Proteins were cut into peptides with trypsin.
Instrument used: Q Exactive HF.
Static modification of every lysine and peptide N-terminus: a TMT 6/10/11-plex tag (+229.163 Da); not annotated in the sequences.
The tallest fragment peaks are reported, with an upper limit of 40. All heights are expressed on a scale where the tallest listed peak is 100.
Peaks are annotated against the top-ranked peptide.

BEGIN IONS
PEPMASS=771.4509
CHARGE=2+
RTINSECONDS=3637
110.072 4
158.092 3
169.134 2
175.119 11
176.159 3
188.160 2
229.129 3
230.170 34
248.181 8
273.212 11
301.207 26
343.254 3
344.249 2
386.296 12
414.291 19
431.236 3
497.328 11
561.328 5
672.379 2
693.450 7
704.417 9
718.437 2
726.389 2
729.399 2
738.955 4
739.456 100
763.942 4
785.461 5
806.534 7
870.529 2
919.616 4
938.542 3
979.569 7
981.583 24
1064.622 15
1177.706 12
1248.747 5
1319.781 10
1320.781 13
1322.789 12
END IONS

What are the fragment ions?
175.119 (y1+), 431.236 (y4+), 672.379 (y6+), 785.461 (y7+), 981.583 (y9+), 301.207 (b1+), 414.291 (b2+), 561.328 (b3+), 870.529 (b6+), 158.092 (y1-NH3+), 229.129 (y2-NH3+), 1064.622 (y10-CH4SO+), 1177.706 (y11-CH4SO+), 497.328 (b3-CH4SO+), 693.450 (b5-CH4SO+), 806.534 (b6-CH4SO+), 919.616 (b7-CH4SO+), 273.212 (a1+), 386.296 (a2+), 739.456 (precursor-CH4SO++), 230.170 (cleaved tag)

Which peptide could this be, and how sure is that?
1. ALM[+15.9949]PVLLQGQAR [0.99]

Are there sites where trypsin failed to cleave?
No missed cleavages.

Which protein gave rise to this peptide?
Phosphatidylserine lipase ABHD16A (ABHD16A, A0A9L0RAZ9), residues 232 to 243.

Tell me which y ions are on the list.
y1, y4, y6, y7 and y9.

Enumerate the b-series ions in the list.
b1, b2, b3 and b6.